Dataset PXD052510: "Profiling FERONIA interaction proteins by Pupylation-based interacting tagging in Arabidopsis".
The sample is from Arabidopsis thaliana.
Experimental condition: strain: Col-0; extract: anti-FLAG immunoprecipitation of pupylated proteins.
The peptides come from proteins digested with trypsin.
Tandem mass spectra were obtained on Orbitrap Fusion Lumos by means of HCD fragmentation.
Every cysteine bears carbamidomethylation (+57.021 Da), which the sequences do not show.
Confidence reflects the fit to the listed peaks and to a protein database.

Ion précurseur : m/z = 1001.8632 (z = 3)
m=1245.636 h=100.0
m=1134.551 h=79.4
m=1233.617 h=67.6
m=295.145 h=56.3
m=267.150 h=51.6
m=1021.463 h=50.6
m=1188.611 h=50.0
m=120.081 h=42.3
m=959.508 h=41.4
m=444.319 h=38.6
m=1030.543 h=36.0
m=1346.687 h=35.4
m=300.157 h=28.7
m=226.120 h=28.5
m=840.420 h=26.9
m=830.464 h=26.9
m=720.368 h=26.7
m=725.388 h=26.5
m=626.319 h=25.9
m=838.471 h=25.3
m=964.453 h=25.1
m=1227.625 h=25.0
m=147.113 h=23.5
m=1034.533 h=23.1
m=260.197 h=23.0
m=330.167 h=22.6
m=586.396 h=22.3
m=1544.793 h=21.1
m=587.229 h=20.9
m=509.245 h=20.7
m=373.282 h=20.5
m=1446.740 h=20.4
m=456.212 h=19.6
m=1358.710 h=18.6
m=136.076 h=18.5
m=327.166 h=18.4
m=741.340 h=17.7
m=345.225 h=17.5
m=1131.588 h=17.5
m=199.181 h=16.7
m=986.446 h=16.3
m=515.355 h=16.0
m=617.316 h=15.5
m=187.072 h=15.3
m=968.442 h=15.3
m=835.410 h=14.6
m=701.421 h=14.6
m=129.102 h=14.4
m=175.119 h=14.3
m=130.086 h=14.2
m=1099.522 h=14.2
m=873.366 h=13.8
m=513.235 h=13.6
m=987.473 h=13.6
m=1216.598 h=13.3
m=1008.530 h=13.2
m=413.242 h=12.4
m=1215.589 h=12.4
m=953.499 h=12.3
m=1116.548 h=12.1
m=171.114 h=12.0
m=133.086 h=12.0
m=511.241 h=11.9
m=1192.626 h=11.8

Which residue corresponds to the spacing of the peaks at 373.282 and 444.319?
It works out to 71.037, which fits alanine (A) (residue mass 71.037).

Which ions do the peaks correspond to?
147.113 → y1 +K
260.197 → y2 +I
373.282 → y3 +L
444.319 → y4 +A
515.355 → y5 +A
586.396 → y6 +A
701.421 → y7 +D
830.464 → y8 +E
959.508 → y9 +E
1030.543 → y10 +A
1131.588 → y11 +T
1188.611 → y12 +G
1245.636 → y13 +G
1358.710 → y14 +I
1544.793 → y16 +GE
295.145 → b2 +FF
509.245 → b4 +VD
1021.463 → b9
1134.551 → b10 +I
1233.617 → b11 +V
129.102 → y1-H2O
130.086 → y1-NH3
1227.625 → y13-H2O
1116.548 → b10-H2O
1216.598 → b11-NH3
267.150 → a2
171.114 → int(GI)
187.072 → int(EG)
226.120 → int(PQ)
300.157 → int(EGI)
327.166 → int(PQT)
413.242 → int(LIGE)
456.212 → int(PQTE)
513.235 → int(PQTEG)
626.319 → int(PQTEGI)
120.081 → immonium F

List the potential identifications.
FFVDPQTEGIVLIGEIGGTAEEDAAALIK, 0.99

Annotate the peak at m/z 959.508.
The annotation at m/z 959.508 is y9, which stands for the last 9 residues (EEDAAALIK), charge 1+.

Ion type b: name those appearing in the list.
b2, b4, b9, b10 and b11.

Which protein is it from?
Succinate--CoA ligase [ADP-forming] subunit alpha-1, mitochondrial (At5g08300, P68209), residues 245 to 273; number of other genes with the same peptide: 3.